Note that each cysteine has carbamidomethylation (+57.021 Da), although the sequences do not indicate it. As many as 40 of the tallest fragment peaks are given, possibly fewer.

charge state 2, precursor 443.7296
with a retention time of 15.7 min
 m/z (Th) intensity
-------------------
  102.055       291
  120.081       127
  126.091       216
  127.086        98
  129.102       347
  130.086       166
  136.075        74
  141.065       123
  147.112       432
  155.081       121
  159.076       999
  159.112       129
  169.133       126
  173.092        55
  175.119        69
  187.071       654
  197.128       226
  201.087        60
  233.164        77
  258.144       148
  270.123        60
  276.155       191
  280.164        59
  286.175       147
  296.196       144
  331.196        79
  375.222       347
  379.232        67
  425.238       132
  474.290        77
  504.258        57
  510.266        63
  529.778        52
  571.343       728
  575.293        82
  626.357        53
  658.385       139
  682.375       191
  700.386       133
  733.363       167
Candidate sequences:
- DAEPVVEK, 0.99
PTMs: none; Elemental formula: C38H63N9O15; Mass error: +0.3 ppm; Matched intensity: 75%; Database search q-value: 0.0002; Protein match: Thioredoxin domain-containing protein 17 (LOC116288937, A0A6P8H8U9); Measured neutral mass: 885.445 Da; Stretches of unproven order: D1-A2
Interpreted peaks: y1 (147.112); y2 (276.155); y3 (375.222); y4 (474.290); y5 (571.343); y5^2+ (286.175); y6 (700.386); b2 (187.071); y1-H2O (129.102); y1-NH3 (130.086); y2-H2O (258.144); y6-H2O (682.375); a2 (159.076); int(PV-CO) (169.133); int(AE-CO) (173.092); int(PV) (197.128); int(AE) (201.087); int(PVV) (296.196); int(EPVV) (425.238); E immonium (102.055)

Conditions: Derived from Actinia fragacea. Peptides were produced with trypsin as the protease. Spectra were acquired on Q Exactive HF.